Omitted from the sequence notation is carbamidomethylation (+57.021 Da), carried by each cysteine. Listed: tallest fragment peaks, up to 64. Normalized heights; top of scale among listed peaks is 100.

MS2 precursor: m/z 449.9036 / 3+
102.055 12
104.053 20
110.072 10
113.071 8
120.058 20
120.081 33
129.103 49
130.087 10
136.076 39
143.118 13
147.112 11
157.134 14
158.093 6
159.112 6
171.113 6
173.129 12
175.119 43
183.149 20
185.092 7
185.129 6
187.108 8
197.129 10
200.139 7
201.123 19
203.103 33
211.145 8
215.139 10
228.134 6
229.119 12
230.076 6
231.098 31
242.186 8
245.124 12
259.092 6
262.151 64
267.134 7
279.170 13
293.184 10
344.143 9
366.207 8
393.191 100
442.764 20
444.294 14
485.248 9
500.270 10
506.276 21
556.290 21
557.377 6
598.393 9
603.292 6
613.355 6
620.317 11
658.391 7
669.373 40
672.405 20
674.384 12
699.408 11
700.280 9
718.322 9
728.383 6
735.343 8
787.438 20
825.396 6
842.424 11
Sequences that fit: {"LKEEIDNLMSR": "secure, 98%"}
Calculated monoisotopic mass: 1346.6864 Da
Explained intensity: 35%
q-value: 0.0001
Stretches of unproven order: L1-K2
What each peak is:
imm. E 102.06
imm. M 104.05
y1-NH3 158.09
y1 175.12
b2 242.19
y2-NH3 245.12
y2 262.15
y3 393.19
b4 500.27
y4 506.28
y5-NH3 603.29
b5 613.36
y5 620.32
y6-NH3 718.32
b6 728.38
y6 735.34
b7-NH3 825.40
b7 842.42

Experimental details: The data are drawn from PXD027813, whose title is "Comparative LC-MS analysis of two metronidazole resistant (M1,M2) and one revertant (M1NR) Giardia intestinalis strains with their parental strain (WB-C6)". Organism(s): Giardia lamblia ATCC 50803. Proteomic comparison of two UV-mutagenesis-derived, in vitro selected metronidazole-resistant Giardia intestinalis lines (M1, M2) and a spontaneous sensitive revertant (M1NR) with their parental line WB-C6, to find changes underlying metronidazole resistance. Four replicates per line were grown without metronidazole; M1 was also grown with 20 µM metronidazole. Sample conditions: material: trophozoite cells; medium: TYI-S-33; strain: WB-C6; genotype: parental, metronidazole sensitive. The proteins had been digested by trypsin. Instrument used: Q Exactive Plus. Fragmentation used: HCD.